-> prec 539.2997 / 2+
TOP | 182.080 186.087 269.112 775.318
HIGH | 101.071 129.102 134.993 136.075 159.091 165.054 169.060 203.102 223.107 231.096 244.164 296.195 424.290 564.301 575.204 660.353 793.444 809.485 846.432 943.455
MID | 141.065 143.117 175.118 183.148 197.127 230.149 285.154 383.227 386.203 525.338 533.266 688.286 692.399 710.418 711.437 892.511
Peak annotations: 136.075 imm(Y), 169.060 b2-NH3, 182.080 y1, 186.087 b2, 197.127 internal PV, 230.149 internal TK, 269.112 y2, 285.154 b3, 296.195 internal PVV, 383.227 internal PVVS, 386.203 b4, 424.290 internal KPVV, 564.301 y5, 692.399 y6, 710.418 b7, 793.444 y7, 809.485 b8, 892.511 y8
Interpretation: ANVTKPVVSY (confident)
Modified residues: none | Calculated monoisotopic mass: 1076.5866 Da | Error: -1.6 ppm | Cleavages seen: 7 of 9 | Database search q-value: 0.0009 | Measured neutral mass: 1076.585 Da | Residues the ladder does not order: A1-N2, P6-V7

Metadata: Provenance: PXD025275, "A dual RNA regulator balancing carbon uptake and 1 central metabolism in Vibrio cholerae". The sample is from Vibrio cholerae O1 biovar El Tor str. N16961. The sample: material: cell lysate immunoprecipitate; genotype: wild type with SPA-tagged vcdP over-expression plasmid; treatment: anti-FLAG pull-down; medium: LB; time: mid-log phase. The sample was digested using trypsin. Spectra were recorded on Q Exactive Plus using HCD fragmentation.